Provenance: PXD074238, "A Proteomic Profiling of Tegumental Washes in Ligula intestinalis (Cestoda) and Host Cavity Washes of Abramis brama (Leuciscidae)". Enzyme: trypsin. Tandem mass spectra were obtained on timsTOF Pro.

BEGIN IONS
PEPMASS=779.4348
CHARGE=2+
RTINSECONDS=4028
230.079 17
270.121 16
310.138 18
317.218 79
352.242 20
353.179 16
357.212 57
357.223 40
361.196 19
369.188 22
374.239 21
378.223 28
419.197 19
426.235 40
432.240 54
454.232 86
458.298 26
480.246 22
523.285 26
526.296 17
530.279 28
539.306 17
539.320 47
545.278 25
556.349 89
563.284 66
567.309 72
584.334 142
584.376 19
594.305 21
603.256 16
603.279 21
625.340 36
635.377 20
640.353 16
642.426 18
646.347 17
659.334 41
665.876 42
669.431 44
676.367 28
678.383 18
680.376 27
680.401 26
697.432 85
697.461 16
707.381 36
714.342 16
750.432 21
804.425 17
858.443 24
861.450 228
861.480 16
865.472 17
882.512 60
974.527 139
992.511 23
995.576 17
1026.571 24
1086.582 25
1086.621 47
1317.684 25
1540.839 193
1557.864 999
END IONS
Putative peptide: KIDNIIGQLMN[Deamidated]GLK
Chance of being right: 0.99
Modified residues: deamidation on N11 | Calculated mass: 1556.8596 Da | Precursor error: -2.9 ppm | Share of listed intensity explained: 63% | Bond coverage: 8 of 13 | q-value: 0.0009 | Precursor neutral mass: 1556.855 Da | Stretches of unproven order: K1-D3, N4-I5, G12-K14
Explained peaks:
317.22 → y3
357.21 → b3
432.24 → y4
454.23 → b4-NH3
563.28 → y5
567.31 → b5-NH3
584.33 → b5
659.33 → y6-NH3
669.43 → a6
676.37 → y6
680.40 → b6-NH3
697.43 → b6
804.43 → y7
861.45 → y8
865.47 → b8-NH3
882.51 → b8
974.53 → y9
995.58 → b9
1557.86 → precursor